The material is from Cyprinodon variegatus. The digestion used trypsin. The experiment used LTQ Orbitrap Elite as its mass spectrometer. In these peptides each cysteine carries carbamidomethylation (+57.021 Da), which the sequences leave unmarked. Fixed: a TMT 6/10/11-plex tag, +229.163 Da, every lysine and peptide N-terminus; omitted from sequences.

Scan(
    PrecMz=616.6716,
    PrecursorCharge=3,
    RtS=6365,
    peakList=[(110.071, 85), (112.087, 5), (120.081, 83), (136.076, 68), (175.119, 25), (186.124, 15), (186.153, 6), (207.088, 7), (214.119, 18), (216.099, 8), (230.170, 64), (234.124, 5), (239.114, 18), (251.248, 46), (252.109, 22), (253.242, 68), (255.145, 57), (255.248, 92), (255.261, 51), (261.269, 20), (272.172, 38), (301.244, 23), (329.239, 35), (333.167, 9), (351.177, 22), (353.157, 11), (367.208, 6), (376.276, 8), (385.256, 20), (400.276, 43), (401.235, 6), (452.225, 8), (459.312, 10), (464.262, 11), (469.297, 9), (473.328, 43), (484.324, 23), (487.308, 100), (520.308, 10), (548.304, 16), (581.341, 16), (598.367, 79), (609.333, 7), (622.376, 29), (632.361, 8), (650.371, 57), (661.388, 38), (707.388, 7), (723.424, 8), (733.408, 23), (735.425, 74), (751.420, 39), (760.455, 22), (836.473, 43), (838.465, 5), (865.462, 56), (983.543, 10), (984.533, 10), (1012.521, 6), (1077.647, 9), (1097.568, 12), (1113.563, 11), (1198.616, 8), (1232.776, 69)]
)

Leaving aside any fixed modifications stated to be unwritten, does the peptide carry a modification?
Negative.

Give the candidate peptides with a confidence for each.
VASYTNFTHNVLPR
Confidence in the match: 99%

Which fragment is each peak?
110.071 Imm-H
112.087 Imm-R-17
120.081 Imm-F
136.076 Imm-Y
175.119 y1
186.124 internal NV-28
214.119 internal NV
216.099 internal TN
230.170 cleaved tag
239.114 internal TH
252.109 internal HN
255.145 y2-17
272.172 y2
301.244 a1
329.239 b1
351.177 internal HNV
353.157 internal THN
385.256 y3
400.276 b2
452.225 internal THNV
459.312 a3
464.262 internal HNVL
469.297 b3-18
484.324 y4
487.308 b3
581.341 y5-17
598.367 y5
622.376 a4
632.361 b4-18
650.371 b4
723.424 a5
733.408 b5-18
735.425 y6
751.420 b5
836.473 y7
865.462 b6
983.543 y8
984.533 a7
1012.521 b7